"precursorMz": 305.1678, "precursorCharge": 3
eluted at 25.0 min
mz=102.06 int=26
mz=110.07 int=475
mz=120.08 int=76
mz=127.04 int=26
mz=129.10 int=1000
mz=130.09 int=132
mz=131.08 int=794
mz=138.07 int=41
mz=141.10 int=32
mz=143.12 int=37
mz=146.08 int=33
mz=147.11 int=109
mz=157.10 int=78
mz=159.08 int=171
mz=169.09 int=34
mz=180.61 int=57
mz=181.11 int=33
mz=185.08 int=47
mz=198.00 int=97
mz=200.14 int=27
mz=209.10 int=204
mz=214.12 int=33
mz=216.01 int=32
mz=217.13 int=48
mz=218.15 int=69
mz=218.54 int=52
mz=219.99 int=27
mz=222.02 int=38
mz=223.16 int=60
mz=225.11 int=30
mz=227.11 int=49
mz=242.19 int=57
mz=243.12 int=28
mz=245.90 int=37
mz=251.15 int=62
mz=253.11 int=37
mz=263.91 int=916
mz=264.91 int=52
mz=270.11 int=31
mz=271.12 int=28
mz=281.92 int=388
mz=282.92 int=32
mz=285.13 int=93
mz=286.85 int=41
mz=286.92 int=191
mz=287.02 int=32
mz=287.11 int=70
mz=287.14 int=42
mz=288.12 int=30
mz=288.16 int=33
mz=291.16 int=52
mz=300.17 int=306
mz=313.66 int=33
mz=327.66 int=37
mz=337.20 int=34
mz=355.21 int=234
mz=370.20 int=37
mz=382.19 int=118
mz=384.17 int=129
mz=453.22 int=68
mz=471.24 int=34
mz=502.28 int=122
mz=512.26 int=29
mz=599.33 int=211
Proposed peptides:
#1 SAGVPFHAK	confident
Elemental formula: C42H64N12O11 | Error: -0.2 ppm | Explained intensity: 52% | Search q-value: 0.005 | From protein: Negative elongation factor A (NELFA, Q9H3P2) | Location: 192-200 | Residues whose order the peaks leave open: S1-A2, G3-V4
What each peak is: imm. H = 110.07; imm. F = 120.08; y1-H2O = 129.10; y1-NH3 = 130.09; a2 = 131.08; y1 = 147.11; b2 = 159.08; y2-H2O = 200.14; y2 = 218.15; y5++ = 300.17; y3-H2O = 337.20; y3 = 355.21; internal PFH = 382.19; internal PFHA = 453.22; y4 = 502.28; y5 = 599.33

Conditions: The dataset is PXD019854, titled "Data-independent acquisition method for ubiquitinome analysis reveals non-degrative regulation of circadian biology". The biological source of the sample is Homo sapiens. Sample conditions: strain: U2OS; material: cells; treatment: MG132 (proteasome inhibitor); dose: 10 µM; time: 4 h; medium: DMEM with 10% fetal bovine serum; extract: diGly (K-ε-GG) antibody enrichment; fraction: pool P1. Enzyme used for proteolysis: trypsin. The instrument in this experiment was Q Exactive; ions were fragmented by HCD.